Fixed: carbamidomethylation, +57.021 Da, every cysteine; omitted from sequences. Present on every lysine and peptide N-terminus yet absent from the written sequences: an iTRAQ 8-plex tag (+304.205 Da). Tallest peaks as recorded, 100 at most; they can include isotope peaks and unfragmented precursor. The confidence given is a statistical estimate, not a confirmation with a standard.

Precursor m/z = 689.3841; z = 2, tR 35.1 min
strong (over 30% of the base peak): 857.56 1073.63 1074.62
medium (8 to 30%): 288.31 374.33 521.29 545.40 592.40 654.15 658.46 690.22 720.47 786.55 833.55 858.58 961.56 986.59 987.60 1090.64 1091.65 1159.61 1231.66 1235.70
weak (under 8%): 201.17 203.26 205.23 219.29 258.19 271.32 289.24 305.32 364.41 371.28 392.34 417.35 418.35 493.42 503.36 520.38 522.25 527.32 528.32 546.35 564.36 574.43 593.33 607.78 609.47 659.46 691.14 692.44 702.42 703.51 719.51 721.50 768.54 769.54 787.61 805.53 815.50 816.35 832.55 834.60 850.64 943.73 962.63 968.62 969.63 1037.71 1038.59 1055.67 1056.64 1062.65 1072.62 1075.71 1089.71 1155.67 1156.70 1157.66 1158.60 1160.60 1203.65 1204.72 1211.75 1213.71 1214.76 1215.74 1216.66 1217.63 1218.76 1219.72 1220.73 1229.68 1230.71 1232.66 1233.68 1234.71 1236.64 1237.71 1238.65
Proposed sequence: SEAQLQEIR
How sure: 0.99
Calculated mass: 1376.7566 Da; Precursor error: -2.2 ppm; Matched intensity: 70%; Bonds covered: 8 of 8; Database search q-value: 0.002; Protein match: Nucleoporin 214 (Nup214, D4ACK1); Position in protein: 803-811; Precursor neutral mass: 1376.754 Da
Fragment assignments:
- y2-NH3, 271.32
- y2, 288.31
- b1, 392.34
- y3, 417.35
- y3 isotope, 418.35
- a2, 493.42
- b2-H2O, 503.36
- b2, 521.29
- b2 isotope, 522.25
- y4, 545.40
- y4 isotope, 546.35
- b3, 592.40
- b3 isotope, 593.33
- y5, 658.46
- y5 isotope, 659.46
- b4-H2O, 702.42
- b4, 720.47
- b4 isotope, 721.50
- y6-NH3, 769.54
- y6, 786.55
- y6 isotope, 787.61
- a5, 805.53
- b5, 833.55
- b5 isotope, 834.60
- y7, 857.56
- y7 isotope, 858.58
- b6, 961.56
- b6 isotope, 962.63
- y8-H2O, 968.62
- y8, 986.59
- y8 isotope, 987.60
- a7, 1062.65
- b7-H2O, 1072.62
- b7-NH3, 1073.63
- b7-NH3 isotope, 1074.62
- b7, 1090.64
- b7 isotope, 1091.65
- b8, 1203.65
- b8 isotope, 1204.72

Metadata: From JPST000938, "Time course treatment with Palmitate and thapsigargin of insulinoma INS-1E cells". The sample originates from Rattus rattus. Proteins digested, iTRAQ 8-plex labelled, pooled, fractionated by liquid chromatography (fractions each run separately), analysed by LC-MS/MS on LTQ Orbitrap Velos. Sample conditions: material: INS-1E insulinoma cells; strain: INS-1E. Peptides were produced with trypsin as the protease. Tandem mass spectra were obtained on LTQ Orbitrap Velos by means of CID fragmentation. MS2 resolution: low (0.5 m/z tolerance).